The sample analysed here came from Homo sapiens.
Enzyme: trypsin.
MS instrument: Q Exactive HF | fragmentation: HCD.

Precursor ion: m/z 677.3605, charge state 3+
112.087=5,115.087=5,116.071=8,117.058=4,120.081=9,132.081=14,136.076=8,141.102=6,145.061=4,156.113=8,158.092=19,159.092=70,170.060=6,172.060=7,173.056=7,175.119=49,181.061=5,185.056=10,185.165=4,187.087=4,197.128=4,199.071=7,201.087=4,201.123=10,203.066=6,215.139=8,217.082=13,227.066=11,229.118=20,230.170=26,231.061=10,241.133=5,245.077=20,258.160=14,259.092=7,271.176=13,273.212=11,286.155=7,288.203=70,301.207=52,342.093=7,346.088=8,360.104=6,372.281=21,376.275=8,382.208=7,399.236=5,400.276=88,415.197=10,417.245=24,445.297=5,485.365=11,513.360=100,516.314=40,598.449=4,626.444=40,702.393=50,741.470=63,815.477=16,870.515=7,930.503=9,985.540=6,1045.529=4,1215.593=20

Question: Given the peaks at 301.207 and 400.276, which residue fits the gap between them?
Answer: That is a gap of 99.069, so it matches valine (V) (residue mass 99.068).

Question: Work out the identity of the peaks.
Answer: 112.087 [immonium R-NH3], 158.092 [y1-NH3], 159.092 [immonium W], 175.119 [y1], 201.123 [internal LD-CO], 203.066 [internal DD-CO], 217.082 [internal DE-CO], 227.066 [internal DE-H2O], 229.118 [internal LD], 230.170 [intact tag], 231.061 [internal DD], 245.077 [internal DE], 258.160 [internal WV-CO], 271.176 [y2-NH3], 273.212 [a1], 286.155 [internal WV], 288.203 [y2], 301.207 [b1], 342.093 [internal DED-H2O], 346.088 [internal DDD], 360.104 [internal DED], 372.281 [a2], 399.236 [y3-H2O], 400.276 [b2], 415.197 [internal DLW], 417.245 [y3], 485.365 [a3], 513.360 [b3], 516.314 [y4], 598.449 [a4], 626.444 [b4], 702.393 [y5], 741.470 [b5], 815.477 [y6], 870.515 [b6], 930.503 [y7], 985.540 [b7], 1045.529 [y8], 1215.593 [b9]

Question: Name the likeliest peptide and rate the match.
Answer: [TMT6plex]-AVLLDEDDDLWVELR
Confidence in the match: 0.99